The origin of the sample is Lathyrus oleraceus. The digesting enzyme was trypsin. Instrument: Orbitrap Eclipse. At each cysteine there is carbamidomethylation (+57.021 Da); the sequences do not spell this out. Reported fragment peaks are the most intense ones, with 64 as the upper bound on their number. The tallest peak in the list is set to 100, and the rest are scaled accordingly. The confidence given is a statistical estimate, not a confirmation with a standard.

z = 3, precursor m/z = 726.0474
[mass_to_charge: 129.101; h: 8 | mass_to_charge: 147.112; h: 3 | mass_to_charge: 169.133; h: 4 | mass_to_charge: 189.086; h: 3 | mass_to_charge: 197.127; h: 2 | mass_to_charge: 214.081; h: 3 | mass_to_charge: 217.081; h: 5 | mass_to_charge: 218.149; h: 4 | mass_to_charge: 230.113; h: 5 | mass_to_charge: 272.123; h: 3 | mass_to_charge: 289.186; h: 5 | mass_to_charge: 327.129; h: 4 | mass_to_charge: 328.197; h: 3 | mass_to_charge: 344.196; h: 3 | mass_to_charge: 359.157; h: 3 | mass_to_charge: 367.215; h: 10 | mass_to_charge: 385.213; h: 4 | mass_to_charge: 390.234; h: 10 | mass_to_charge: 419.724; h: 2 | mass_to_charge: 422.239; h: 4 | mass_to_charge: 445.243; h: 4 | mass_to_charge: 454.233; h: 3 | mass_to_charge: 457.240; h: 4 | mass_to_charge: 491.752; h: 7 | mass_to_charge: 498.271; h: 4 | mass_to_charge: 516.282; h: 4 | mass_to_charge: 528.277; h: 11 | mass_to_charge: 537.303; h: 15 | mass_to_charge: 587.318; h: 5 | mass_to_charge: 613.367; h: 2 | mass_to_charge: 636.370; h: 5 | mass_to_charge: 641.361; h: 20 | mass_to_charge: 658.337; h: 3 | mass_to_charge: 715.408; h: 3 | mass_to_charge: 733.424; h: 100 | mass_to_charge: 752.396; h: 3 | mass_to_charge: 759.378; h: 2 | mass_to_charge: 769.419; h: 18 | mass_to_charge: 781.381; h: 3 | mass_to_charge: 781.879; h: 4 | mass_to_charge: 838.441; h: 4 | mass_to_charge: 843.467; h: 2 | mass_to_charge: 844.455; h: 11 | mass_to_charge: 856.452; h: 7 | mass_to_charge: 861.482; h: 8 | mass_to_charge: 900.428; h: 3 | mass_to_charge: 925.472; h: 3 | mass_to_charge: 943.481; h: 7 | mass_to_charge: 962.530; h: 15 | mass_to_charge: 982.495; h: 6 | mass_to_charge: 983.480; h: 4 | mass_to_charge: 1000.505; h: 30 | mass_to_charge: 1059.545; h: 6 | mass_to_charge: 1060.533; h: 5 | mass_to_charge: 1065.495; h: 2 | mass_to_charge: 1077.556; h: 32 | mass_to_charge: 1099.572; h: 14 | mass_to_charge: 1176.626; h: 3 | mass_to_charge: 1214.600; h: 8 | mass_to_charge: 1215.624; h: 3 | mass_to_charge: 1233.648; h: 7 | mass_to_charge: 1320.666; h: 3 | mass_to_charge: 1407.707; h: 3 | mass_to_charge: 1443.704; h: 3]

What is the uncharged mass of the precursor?
2175.120 Da [(m/z − 1.00728) × 3].

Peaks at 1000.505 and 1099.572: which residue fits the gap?
The difference is 99.067, which corresponds to valine (V), residue mass 99.068.

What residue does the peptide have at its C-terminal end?
K (lysine).

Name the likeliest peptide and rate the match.
KAQEALQSSGVDTQPVFTAAK [very high]

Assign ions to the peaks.
147.112 [y(1)] | 218.149 [y(2)] | 289.186 [y(3)] | 390.234 [y(4)] | 537.303 [y(5)] | 636.370 [y(6)] | 733.424 [y(7)] | 367.215 [y(7)++] | 861.482 [y(8)] | 962.530 [y(9)] | 1077.556 [y(10)] | 1176.626 [y(11)] | 1233.648 [y(12)] | 1320.666 [y(13)] | 1407.707 [y(14)] | 328.197 [b(3)] | 457.240 [b(4)] | 528.277 [b(5)] | 641.361 [b(6)] | 769.419 [b(7)] | 385.213 [b(7)++] | 856.452 [b(8)] | 943.481 [b(9)] | 1000.505 [b(10)] | 1099.572 [b(11)] | 1214.600 [b(12)] | 1443.704 [b(14)] | 129.101 [y(1)-H2O] | 715.408 [y(7)-H2O] | 843.467 [y(8)-H2O] | 844.455 [y(8)-NH3] | 422.239 [y(8)-H2O++] | 1059.545 [y(10)-H2O] | 1060.533 [y(10)-NH3] | 1215.624 [y(12)-H2O] | 759.378 [y(15)-H2O++] | 752.396 [b(7)-NH3] | 838.441 [b(8)-H2O] | 419.724 [b(8)-H2O++] | 925.472 [b(9)-H2O] | 982.495 [b(10)-H2O] | 983.480 [b(10)-NH3] | 491.752 [b(10)-H2O++] | 613.367 [a(6)] | 169.133 [internal PV-CO] | 189.086 [internal DT-CO] | 197.127 [internal PV] | 217.081 [internal DT] | 230.113 [internal TQ] | 272.123 [internal GVD] | 344.196 [internal PVF] | 359.157 [internal SGVD] | 445.243 [internal PVFT] | 516.282 [internal PVFTA] | 587.318 [internal PVFTAA]

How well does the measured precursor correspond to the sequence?
The theoretical m/z is 726.0463, which gives an error of +1.5 ppm.

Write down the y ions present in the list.
y1, y2, y3, y4, y5, y6, y7, y8, y9, y10, y11, y12, y13 and y14.

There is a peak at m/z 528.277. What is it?
The signal at m/z 528.277 is annotated b(5): the first 5 residues (KAQEA), charge 1+.